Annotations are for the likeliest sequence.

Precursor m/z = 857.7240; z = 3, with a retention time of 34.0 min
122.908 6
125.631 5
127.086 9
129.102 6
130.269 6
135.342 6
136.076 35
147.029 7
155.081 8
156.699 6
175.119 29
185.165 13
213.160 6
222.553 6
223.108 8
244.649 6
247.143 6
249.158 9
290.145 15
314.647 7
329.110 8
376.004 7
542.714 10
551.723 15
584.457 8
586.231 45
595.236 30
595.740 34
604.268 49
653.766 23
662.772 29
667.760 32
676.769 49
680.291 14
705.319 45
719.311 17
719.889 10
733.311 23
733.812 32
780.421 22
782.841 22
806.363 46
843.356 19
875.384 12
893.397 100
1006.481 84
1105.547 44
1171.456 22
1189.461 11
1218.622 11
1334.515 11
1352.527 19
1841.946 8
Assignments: y1 175.119 | y2 290.145 | b6 680.291 | b7 843.356 | b10^2 551.723 | b11 1189.461 | b11^2 595.236 | b12 1352.527 | b12^2 676.769 | b13^2 733.311 | b14^2 782.841 | b10-H2O^2 542.714 | b11-H2O 1171.456 | b11-H2O^2 586.231 | b12-H2O 1334.515 | b12-H2O^2 667.760 | Imm-Y 136.076 | b11^2 M+1 595.740 | b13^2 M+1 733.812
Candidate peptides:
1. SHHGNFYSGDSYIVLSTTGEEDR, strong, 90%
Formula: C110H159N31O41; Calculated monoisotopic mass: 2570.1310 Da; Precursor mass error: +7.5 ppm; Intensity explained: 42%; Measured neutral mass: 2570.150 Da

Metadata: The proteins had been digested by trypsin. These spectra were measured on Orbitrap Fusion.